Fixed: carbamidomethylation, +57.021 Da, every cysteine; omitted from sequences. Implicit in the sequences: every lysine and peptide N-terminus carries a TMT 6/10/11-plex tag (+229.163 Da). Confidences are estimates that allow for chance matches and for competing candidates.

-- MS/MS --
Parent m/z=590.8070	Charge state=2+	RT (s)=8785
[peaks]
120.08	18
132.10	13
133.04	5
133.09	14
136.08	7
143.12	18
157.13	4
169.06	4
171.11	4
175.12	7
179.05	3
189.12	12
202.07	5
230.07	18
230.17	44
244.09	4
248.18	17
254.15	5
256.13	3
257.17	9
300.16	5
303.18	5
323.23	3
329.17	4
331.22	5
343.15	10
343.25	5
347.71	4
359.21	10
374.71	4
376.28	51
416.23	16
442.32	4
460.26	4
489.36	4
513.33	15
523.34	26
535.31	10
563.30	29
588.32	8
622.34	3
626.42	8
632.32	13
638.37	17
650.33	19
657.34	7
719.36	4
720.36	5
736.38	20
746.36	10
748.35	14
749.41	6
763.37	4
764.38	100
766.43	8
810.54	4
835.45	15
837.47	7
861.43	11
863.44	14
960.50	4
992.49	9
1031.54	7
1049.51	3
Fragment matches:
120.08: immonium F
132.10: y1
171.11: y2-18
189.12: y2
230.17: cleaved tag
300.16: y3-18
331.22: a1
359.21: b1
416.23: b2
535.31: a3
563.30: b3
622.34: a4
632.32: b4-18
650.33: b4
736.38: a5
746.36: b5-18
748.35: y7-17
764.38: b5
835.45: a6
863.44: b6
992.49: b7
1049.51: b8
First choice: EGFSNVEGI, probability 0.99
Modifications: only the fixed ones
Theoretical neutral mass: 1179.5975 Da
Error: +1.7 ppm
Share of listed intensity explained: 52%
Bond coverage: 8 of 8
Protein's organism: Homo sapiens
Measured neutral mass: 1179.599 Da
Residues the ladder does not order: none
Another precursor seems to contribute: TEQCLVALLHK (3+), giving y1 376.28, b2 460.26, y2 513.33, b3 588.32, y3 626.42, y5 810.54, b5 861.43, b6 960.50, b7 1031.54

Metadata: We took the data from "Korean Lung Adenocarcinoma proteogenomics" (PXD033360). The material is from Homo sapiens. The sample: material: lung tissue; clinical group: never-smoker lung adenocarcinoma without EGFR or ALK alteration; extract: tryptic peptides, high-pH reversed-phase fraction, global proteome; fraction: 10. Digest: trypsin. Instrument = Q Exactive; fragmentation = HCD.